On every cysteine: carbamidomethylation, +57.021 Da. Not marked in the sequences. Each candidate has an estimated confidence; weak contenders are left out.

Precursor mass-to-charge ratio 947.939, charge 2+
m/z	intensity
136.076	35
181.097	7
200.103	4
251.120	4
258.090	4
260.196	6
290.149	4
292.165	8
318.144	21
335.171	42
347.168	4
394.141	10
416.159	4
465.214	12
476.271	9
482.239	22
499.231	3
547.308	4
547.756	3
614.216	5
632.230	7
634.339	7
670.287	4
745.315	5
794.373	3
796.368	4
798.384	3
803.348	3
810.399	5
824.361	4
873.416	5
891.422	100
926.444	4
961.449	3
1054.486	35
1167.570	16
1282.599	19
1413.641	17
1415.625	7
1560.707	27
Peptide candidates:
#1 (carb)-YKFMDLYPCSASELK, probability 95%
Modified residues: carbamylation on the N-terminus
Chemical formula: C85H127N19O26S2
Intensity explained: 84%
From protein: Cleavage stimulation factor subunit 3 (CSTF3, Q12996)
Residues: 528-542
Taxon: Homo sapiens
Precursor neutral mass: 1893.863 Da
Peak assignments: 891.42 -> y8, 335.17 -> b2, 1054.49 -> y9, 136.08 -> Imm-Y, 1560.71 -> y13, 482.24 -> b3, 318.14 -> b2-NH3, 1282.60 -> y11, 1413.64 -> y12, 1167.57 -> y10, 465.21 -> b3-NH3, 394.14 -> int FMD, 476.27 -> y4, 632.23 -> int PCSASE, 634.34 -> y6, 260.20 -> y2, 745.32 -> b12-NH3++, 873.42 -> y8-H2O, 547.31 -> y5, 416.16 -> int PCSA, 824.36 -> b6-NH3, 258.09 -> int PC, 794.37 -> y7

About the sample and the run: The analysed material came from Homo sapiens. The sample: strain: LoVo. Proteolytic enzyme: trypsin. For these spectra the fragmentation method was HCD.